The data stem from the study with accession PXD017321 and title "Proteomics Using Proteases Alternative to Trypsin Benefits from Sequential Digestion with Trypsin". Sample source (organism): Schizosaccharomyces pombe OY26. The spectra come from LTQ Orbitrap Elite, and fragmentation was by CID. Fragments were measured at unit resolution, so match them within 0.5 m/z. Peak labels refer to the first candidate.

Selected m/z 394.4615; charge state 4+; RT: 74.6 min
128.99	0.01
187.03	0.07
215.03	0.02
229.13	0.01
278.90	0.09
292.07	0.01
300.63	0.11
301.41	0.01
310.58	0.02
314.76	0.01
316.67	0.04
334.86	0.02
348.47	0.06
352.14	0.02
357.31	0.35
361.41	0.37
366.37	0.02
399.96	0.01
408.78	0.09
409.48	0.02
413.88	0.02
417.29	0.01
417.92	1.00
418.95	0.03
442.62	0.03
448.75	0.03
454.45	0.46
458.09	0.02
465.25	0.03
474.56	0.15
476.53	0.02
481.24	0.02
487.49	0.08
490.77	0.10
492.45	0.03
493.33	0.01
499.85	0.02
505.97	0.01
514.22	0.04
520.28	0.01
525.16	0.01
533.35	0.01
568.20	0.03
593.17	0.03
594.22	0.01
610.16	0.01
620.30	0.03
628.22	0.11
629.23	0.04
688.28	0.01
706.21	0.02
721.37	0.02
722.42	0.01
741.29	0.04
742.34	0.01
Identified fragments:
187.03	a(2)
215.03	b(2)
278.90	y(7)³⁺
316.67	y(8)³⁺
361.41	y(6)²⁺
408.78	y(10)³⁺ or y(7)-H2O²⁺
417.92	y(7)²⁺
454.45	y(11)³⁺
465.25	y(8)-H2O²⁺
474.56	y(8)²⁺
481.24	b(4)
620.30	y(5)
628.22	b(5)
629.23	b(5) isotope
741.29	b(6)
742.34	b(6) isotope
ID: DVHEFLLTKDMVK, very strong, 99%
Molecular formula: C71H115N17O21S; Mass error: -0.3 ppm; Bond coverage: 6 of 12; Source protein: Glycerol-3-phosphate dehydrogenase [NAD(+)] 1 (gpd1, P21696); Position in protein: 332-344; Species: Schizosaccharomyces pombe